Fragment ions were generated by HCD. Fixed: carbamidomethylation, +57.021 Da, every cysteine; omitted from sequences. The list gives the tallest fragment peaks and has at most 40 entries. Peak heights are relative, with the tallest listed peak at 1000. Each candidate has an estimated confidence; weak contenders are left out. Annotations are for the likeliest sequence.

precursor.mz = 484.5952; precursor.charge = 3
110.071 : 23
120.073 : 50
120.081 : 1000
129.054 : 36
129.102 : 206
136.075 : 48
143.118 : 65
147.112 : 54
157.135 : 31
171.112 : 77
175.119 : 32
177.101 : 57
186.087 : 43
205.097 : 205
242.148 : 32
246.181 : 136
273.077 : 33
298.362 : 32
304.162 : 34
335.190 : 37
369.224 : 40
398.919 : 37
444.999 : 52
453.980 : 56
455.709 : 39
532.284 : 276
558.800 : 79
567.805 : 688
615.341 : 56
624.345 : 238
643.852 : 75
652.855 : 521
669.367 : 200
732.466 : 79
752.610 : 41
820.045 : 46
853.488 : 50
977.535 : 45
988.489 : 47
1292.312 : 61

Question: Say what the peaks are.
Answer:
* 147.11 = y1 +K
* 246.18 = y2 +V
* 732.47 = y6
* 532.28 = y9^2 +SED
* 567.81 = y10^2 +A
* 624.35 = y11^2 +L
* 652.86 = y12^2 +G
* 205.10 = b2 +FG
* 129.10 = y1-18
* 558.80 = y10-18^2
* 615.34 = y11-18^2
* 643.85 = y12-18^2
* 177.10 = a2
* 143.12 = internal GL-28
* 171.11 = internal GL
* 242.15 = internal GLA
* 120.08 = imm F

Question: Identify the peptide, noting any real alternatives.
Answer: FGLASEDTKKEVK (very high, 99%)

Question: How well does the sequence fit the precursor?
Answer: Computed m/z 484.5962, giving -2.1 ppm error.

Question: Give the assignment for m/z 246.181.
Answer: The ion y2 accounts for m/z 246.181: the last 2 residues (VK), charge 1+.